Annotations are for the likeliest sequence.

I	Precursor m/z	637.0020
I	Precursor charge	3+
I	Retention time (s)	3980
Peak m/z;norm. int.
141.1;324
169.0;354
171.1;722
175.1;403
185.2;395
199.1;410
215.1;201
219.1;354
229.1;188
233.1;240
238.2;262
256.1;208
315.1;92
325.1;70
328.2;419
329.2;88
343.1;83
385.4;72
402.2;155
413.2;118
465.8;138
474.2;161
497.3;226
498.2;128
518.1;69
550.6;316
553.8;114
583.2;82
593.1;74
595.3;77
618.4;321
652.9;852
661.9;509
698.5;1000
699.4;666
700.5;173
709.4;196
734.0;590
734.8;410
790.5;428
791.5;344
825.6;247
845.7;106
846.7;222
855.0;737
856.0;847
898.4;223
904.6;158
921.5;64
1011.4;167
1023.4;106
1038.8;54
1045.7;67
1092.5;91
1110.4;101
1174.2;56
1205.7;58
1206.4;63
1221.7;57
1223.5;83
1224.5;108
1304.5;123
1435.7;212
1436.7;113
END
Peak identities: 219.1 -> y2 +SL, 474.2 -> y5 +PAS, 328.2 -> b3 +VID, 315.1 -> b6^2+ +KDG, 497.3 -> b9^2+ +IHD, 553.8 -> b10^2+ +L, 618.4 -> b11^2+ +E, 661.9 -> b12^2+ +S, 1435.7 -> b13 +I, 652.9 -> b12-18^2+, 709.4 -> b13-18^2+, 185.2 -> a2, 1436.7 -> b13 iso1
Candidate peptides:
* VIDKDGIHDLESIPASSL	98%
Calculated mass: 1907.9840 Da
Mass error: +0.1 ppm
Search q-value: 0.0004
Taxon: Xenopus laevis
Order not shown by the fragments: V1-D3, K4-G6, I7-D9, P14-S16, S17-L18

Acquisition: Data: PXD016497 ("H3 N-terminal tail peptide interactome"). Sample from Xenopus laevis. The study asks why the histone variant H3.3, and in particular its serine 31, is required for Xenopus gastrulation. Biotinylated H3.3 N-terminal tail peptides (wild type, S31A, phospho-mimic S31D) were used as baits in pull-downs from interphase or mitotic Xenopus egg extracts to identify proteins attracted or repelled by the S31 change. Experimental condition: material: egg extract; extract: biotinylated H3.3 N-terminal tail peptide pull-down, streptavidin beads. The digestion used trypsin. Peptides were fragmented with HCD and the spectra were recorded on Orbitrap Fusion. Fragment masses are of low resolution, good to about 0.5 m/z.